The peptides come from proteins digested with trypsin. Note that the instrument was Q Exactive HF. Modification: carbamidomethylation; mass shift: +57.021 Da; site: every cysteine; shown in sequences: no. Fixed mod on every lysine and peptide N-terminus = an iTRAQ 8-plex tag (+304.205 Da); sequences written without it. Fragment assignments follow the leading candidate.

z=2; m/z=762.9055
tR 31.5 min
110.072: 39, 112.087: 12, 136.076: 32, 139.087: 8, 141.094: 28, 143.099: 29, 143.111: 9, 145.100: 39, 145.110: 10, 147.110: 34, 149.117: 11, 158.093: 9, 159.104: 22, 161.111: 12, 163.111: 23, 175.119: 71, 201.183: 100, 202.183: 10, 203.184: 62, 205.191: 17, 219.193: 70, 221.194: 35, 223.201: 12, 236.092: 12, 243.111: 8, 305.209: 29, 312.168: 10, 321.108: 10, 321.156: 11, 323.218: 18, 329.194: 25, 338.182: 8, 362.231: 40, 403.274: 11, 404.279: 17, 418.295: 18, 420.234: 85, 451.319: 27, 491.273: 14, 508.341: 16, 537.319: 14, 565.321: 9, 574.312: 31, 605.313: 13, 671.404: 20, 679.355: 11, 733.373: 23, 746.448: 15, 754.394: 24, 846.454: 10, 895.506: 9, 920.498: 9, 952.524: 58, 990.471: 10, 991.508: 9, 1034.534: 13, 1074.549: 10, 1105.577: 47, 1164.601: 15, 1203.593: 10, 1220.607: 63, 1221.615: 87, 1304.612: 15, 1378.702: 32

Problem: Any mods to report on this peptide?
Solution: None.

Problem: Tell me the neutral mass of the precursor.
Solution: Computed: 1523.796 Da. Method: (m/z − 1.00728) × 2.

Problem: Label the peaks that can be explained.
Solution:
175.119 → y1 +R
338.182 → y2 +Y
565.321 → y4 +NL
679.355 → y5 +N
920.498 → y7 +QI
1034.534 → y8 +N
1105.577 → y9 +A
420.234 → b1 +D
491.273 → b2 +A
605.313 → b3 +N
733.373 → b4 +Q
846.454 → b5 +I
1074.549 → b7 +NN
158.093 → y1-NH3
321.156 → y2-NH3
754.394 → prec-NH3 2+
112.087 → R-NH3 immonium
136.076 → Y immonium

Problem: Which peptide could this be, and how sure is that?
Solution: DANQINNLYR - very high

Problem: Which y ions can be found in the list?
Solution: y1, y2, y4, y5, y7, y8 and y9.

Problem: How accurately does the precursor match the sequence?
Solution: Taking 762.9072 as the calculated m/z, the error equals -2.3 ppm.

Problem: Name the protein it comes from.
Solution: Metalloendopeptidase (C7M84_020533, A0A3R7P5D9), residues 242 to 251; the same sequence is also encoded elsewhere (other genes: 1).